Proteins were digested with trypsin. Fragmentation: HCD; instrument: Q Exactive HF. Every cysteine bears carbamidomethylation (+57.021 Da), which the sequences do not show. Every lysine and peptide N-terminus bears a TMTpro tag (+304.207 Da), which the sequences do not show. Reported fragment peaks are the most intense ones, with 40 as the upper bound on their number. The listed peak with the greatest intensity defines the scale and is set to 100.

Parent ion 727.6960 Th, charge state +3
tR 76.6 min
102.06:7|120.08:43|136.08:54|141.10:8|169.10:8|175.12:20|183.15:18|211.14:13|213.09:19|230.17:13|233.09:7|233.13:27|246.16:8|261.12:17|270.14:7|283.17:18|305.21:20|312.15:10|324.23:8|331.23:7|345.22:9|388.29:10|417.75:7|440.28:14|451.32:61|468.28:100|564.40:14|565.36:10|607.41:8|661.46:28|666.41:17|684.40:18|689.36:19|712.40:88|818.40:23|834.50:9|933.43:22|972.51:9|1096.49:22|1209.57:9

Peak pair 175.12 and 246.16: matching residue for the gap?
Taking the difference yields 71.04, in agreement with alanine (A), residue mass 71.04.

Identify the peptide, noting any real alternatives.
1) YPFPYLYDESQEVAR	0.99

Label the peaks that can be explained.
175.12: y1
246.16: y2
345.22: y3
689.36: y6
818.40: y7
933.43: y8
1096.49: y9
1209.57: y10
468.28: b1
712.40: b3
972.51: b5
440.28: a1
684.40: a3
233.13: internal PY-CO
261.12: internal PY
102.06: immonium E
120.08: immonium F
136.08: immonium Y
305.21: whole tag

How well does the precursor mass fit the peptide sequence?
We calculate m/z 727.6990, so the error is -4.1 ppm.

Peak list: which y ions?
y1, y2, y3, y6, y7, y8, y9 and y10.

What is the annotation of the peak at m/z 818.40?
The ion y7 gives the peak at m/z 818.40; it corresponds to the last 7 residues (ESQEVAR), charge 1+.